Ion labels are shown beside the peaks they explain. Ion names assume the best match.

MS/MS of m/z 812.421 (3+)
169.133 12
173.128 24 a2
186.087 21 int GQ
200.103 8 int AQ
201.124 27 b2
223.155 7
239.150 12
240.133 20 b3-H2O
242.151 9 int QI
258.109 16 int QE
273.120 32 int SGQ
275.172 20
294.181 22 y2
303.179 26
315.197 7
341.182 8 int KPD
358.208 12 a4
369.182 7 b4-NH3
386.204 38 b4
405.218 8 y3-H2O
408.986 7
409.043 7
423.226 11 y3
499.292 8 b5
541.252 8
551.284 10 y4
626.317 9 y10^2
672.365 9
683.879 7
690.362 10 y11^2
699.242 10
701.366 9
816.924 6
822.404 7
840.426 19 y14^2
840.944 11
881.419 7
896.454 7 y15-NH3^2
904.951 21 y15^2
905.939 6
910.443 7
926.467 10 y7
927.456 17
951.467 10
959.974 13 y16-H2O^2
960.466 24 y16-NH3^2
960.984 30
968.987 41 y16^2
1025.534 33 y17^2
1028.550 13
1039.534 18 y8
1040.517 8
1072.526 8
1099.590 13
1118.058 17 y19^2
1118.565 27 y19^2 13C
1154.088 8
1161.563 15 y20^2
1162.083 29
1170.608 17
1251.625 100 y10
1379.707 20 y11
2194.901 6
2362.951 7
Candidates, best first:
- LSGQIQETAQKPDLDFLQEFK [almost certain]
Mods: none | Formula: C109H171N27O36 | Calculated mass: 2434.2380 Da | Share of listed intensity explained: 66% | Bond coverage: 13 of 20 | From protein: E3 ubiquitin-protein ligase TRIM7 (Trim7, Q923T7) | Protein positions: 265-285

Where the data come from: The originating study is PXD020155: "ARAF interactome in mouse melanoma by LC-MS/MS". In terms of species, the sample is from Mus musculus. Sample details: strain: NRAS-mutated mouse melanoma cells; material: cultured melanoma cells; medium: HAM F-12 with 10% fetal bovine serum; extract: anti-ARAF immunoprecipitation, on-bead tryptic digest. Proteins were cut into peptides with trypsin. Recorded with HCD fragmentation (instrument: Q Exactive HF-X).